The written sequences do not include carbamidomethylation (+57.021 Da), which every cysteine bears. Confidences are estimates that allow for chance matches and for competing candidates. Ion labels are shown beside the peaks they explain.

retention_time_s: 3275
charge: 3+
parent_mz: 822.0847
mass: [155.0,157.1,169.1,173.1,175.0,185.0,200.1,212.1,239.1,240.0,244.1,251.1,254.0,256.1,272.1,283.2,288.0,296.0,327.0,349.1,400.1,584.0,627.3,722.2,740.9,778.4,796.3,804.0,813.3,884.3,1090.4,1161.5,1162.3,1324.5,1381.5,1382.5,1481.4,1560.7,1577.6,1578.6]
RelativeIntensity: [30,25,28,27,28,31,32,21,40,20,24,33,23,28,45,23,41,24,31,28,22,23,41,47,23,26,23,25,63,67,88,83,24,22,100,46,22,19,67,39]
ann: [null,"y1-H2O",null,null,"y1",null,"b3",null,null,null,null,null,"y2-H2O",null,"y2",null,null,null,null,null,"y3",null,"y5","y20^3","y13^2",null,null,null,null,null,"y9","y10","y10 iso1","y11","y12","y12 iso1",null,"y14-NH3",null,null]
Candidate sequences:
* GAATTAAQQSPVGYAGYNENLKPR, probable
Modifications: none; Formula: C106H166N32O36; Calculated mass: 2463.2142 Da; Measured neutral mass: 2463.232 Da

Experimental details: Species in the dataset: Vibrio cholerae O1 biovar El Tor str. N16961 and Vibrio phage ICP1_2006_E. Recorded for this sample: strain: ICP1_2006_Dha_E deltaCRISPR deltacas2-3; material: purified ICP1 virions; genotype: PLE-negative host; treatment: infection with ICP1_2006_Dha_E deltaCRISPR deltacas2-3 at MOI 2.5. enzyme=trypsin. Which instrument and fragmentation? Orbitrap Fusion Lumos and HCD. MS2 resolution: low (0.5 m/z tolerance).